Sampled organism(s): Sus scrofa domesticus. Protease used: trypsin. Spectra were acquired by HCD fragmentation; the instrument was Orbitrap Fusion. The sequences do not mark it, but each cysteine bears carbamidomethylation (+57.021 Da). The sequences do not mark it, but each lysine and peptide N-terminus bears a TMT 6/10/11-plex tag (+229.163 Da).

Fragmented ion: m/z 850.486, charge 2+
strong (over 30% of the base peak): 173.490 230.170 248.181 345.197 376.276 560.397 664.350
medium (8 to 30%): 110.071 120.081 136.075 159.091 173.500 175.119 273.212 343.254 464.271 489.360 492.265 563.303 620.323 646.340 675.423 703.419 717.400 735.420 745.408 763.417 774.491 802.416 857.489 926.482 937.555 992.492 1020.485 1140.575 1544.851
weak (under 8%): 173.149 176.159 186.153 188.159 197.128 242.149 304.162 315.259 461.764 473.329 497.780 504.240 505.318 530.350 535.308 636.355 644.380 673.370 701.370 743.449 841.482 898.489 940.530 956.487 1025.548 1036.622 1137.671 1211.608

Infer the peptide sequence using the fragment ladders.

From precursor m/z 850.486 and charge 2+, the neutral mass comes to 1698.957 Da.

Here is the y series, read from the C-terminus and starting from water plus a proton (19.018):
y1 376.276: +357.258 = K(+229.16)
y2 489.360: +113.084 = L/I
y3 560.397: +71.037 = A
y4 675.423: +115.026 = D
y5 774.491: +99.068 = V
y6 937.555: +163.064 = Y
y7 1036.622: +99.067 = V
y8 1137.671: +101.049 = T
Delta (MH+ - last y): 562.29 = a gap consistent with F + W, or M(+15.99) + W, after taking off the terminal +229.16

Here is the b series, read from the N-terminus and starting from a proton (1.007):
b1 345.197: +344.190 = D with the terminal +229.16
b2 492.265: +147.068 = F
b3 563.303: +71.038 = A
b4 664.350: +101.047 = T
b5 763.417: +99.067 = V
b6 926.482: +163.065 = Y
b7 1025.548: +99.066 = V
b8 1140.575: +115.027 = D
b9 1211.608: +71.033 = A
From: last b ion; to: whole peptide (MH+ - H2O); difference: 470.35 = a gap consistent with K(+229.16) + L/I

The peptide matched here is DFATVYVDAIK; its mass is calculated as 1698.960 Da. Telling L from I takes more than these masses.

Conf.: 0.99
Peak annotations:
imm(F): 120.081
imm(Y): 136.075
tag ion: 230.170
b1: 345.197
y1: 376.276
a2: 464.271
y2: 489.360
b2: 492.265
a3: 535.308
y3: 560.397
b3: 563.303
a4: 636.355
b4-H2O: 646.340
b4: 664.350
y4: 675.423
a5: 735.420
b5-H2O: 745.408
b5: 763.417
y5: 774.491
parent-H2O++: 841.482
a6: 898.489
b6: 926.482
y6: 937.555
b7: 1025.548
y7: 1036.622
y8: 1137.671
b8: 1140.575
b9: 1211.608
Another precursor seems to contribute: IGGSEEM[+15.9949]AWLQICEPTEK, charge 3, m/z 851.43; its peaks: y2 505.318, b5 673.370, y4 703.419, b6 802.416, y6 992.492, b8 1020.485